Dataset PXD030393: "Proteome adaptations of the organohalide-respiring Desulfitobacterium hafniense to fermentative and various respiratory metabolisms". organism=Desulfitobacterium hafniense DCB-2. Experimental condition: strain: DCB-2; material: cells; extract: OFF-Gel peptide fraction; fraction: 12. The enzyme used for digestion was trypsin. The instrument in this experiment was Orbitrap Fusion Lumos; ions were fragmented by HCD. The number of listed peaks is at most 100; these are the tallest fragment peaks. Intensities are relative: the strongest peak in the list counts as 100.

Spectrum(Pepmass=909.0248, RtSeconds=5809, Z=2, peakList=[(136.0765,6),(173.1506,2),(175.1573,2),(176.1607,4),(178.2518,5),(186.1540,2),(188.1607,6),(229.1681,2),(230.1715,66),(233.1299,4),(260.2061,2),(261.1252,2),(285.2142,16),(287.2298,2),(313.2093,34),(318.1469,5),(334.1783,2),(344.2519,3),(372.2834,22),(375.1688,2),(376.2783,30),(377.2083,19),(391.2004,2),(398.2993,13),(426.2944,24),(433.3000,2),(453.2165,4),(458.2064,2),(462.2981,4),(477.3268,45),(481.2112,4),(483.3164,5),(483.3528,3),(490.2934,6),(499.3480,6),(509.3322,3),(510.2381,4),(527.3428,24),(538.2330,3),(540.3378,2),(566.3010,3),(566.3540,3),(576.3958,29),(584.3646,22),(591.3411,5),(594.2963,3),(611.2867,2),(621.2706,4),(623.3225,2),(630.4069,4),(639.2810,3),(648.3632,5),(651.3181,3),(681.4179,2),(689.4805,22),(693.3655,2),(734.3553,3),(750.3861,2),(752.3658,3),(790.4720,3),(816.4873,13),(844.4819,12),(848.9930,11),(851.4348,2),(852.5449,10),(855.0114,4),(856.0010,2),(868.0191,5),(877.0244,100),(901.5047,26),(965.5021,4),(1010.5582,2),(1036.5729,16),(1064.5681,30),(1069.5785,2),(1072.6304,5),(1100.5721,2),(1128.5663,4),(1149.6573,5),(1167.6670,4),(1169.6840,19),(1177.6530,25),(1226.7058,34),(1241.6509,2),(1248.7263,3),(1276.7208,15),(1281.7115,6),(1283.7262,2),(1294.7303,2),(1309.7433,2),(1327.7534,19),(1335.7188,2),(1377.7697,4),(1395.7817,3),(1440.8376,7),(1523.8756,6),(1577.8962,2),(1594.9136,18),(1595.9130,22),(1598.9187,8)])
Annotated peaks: 376.28 -> y1, 477.33 -> y2, 576.40 -> y3, 689.48 -> y4, 852.54 -> y5, 1072.63 -> y7, 1169.68 -> y8, 1226.71 -> y9, 1327.75 -> y10, 1440.84 -> y11, 377.21 -> b1, 490.29 -> b2, 591.34 -> b3, 648.36 -> b4, 965.50 -> b7, 1128.57 -> b8, 1241.65 -> b9, 1309.74 -> y10-H2O, 426.29 -> b2-CH4SO, 527.34 -> b3-CH4SO, 584.36 -> b4-CH4SO, 681.42 -> b5-CH4SO, 844.48 -> b6-CH4SO, 901.50 -> b7-CH4SO, 1064.57 -> b8-CH4SO, 1177.65 -> b9-CH4SO, 1276.72 -> b10-CH4SO, 1377.77 -> b11-CH4SO, 462.30 -> a2, 1100.57 -> a8, 877.02 -> parent-CH4SO^2+, 318.15 -> int(GPY), 334.18 -> int(GYL), 375.17 -> int(GPYG), 481.21 -> int(PYGY), 594.30 -> int(PYGYL), 693.37 -> int(PYGYLV), 136.08 -> Imm-Y, 230.17 -> cleaved tag
Proposed sequence: (+229.16)-M(+15.99)ITGPYGYLVTK(+229.16) - 0.99
Calculated monoisotopic mass: 1816.0210 Da
Share of listed intensity explained: 66%
Bonds covered: 10 of 11
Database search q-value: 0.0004
Protein's organism: Desulfitobacterium hafniense
Precursor neutral mass: 1816.035 Da
Residues whose order the peaks leave open: Y6-G7